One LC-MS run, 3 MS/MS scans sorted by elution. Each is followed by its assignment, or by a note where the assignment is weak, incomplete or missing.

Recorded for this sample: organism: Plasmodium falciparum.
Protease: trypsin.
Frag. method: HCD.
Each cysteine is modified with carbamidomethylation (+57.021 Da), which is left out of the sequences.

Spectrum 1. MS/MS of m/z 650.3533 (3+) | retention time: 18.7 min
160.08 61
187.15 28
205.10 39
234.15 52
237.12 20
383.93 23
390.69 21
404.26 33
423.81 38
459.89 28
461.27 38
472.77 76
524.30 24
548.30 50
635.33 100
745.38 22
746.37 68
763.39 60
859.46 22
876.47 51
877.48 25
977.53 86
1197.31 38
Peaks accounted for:
234.15	y2 +SK
404.26	y4 +GL
461.27	y5 +G
548.30	y6 +S
635.33	y7 +S
763.39	y8 +Q
876.47	y9 +I
977.53	y10 +T
859.46	b7
745.38	y8-H2O
746.37	y8-NH3
205.10	a2
Candidate peptides:
1. MTNKKQQITIQSSGGLSK 99%

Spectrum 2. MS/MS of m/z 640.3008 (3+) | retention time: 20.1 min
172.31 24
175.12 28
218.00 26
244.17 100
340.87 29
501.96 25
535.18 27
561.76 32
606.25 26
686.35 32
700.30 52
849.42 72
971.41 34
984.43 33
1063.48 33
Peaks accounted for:
244.17	y2 +PK
686.35	y6
849.42	y7 +Y
700.30	b6
971.41	b9 +VDG
Candidate peptides:
1. KNDNNNVDGVYNDNVPK 90%

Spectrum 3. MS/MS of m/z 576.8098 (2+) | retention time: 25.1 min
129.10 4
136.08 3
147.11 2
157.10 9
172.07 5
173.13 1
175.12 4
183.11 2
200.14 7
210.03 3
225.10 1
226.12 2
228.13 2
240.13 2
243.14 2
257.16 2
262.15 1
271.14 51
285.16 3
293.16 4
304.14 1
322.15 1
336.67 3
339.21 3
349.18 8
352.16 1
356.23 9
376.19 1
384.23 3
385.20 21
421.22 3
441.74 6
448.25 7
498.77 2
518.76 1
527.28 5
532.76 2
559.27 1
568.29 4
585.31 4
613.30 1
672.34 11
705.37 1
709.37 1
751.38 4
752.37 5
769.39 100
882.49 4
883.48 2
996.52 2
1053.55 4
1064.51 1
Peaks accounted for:
175.12	y1 +R
769.39	y6
385.20	y6++
882.49	y7 +I
441.74	y7++
271.14	b3 +AAQ
384.23	b4 +I
751.38	y6-H2O
752.37	y6-NH3
376.19	y6-H2O++
243.14	a3
356.23	a4
568.29	p-NH3++
Candidate peptides:
1. AAQIHQDTLR 45%